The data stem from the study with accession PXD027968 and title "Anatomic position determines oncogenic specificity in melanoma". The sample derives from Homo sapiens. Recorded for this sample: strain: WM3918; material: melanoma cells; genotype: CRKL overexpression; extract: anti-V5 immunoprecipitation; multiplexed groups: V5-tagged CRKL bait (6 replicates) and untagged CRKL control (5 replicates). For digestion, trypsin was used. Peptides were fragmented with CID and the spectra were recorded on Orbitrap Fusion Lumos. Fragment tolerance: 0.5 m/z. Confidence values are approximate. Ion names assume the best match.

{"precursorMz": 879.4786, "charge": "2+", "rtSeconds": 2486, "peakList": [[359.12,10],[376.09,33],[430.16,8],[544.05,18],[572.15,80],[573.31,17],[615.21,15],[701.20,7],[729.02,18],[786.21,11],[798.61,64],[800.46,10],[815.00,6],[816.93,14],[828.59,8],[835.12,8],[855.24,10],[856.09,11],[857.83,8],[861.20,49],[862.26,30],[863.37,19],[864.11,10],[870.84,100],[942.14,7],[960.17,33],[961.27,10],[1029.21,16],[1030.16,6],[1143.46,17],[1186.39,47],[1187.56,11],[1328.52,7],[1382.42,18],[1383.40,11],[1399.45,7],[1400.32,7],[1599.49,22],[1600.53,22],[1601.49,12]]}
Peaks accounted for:
376.09	y1
572.15	y3
798.61	y5
1029.21	y8
1143.46	y9
1328.52	y11
1399.45	y12
359.12	b1
430.16	b2
544.05	b3
615.21	b4
729.02	b5
786.21	b6
960.17	b8
1186.39	b10
1382.42	b12
855.24	b7-H2O
856.09	b7-NH3
942.14	b8-H2O
573.31	y3 M+1
961.27	b8 M+1
1030.16	y8 M+1
1187.56	b10 M+1
1383.40	b12 M+1
1400.32	y12 M+1
Peptide matches:
1. (tmt)-EANANGSSPEPVK(tmt) - 99%
Explained intensity: 60%; Cleavages seen: 9 of 12; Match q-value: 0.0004; Order not shown by the fragments: P9-E10, P11-V12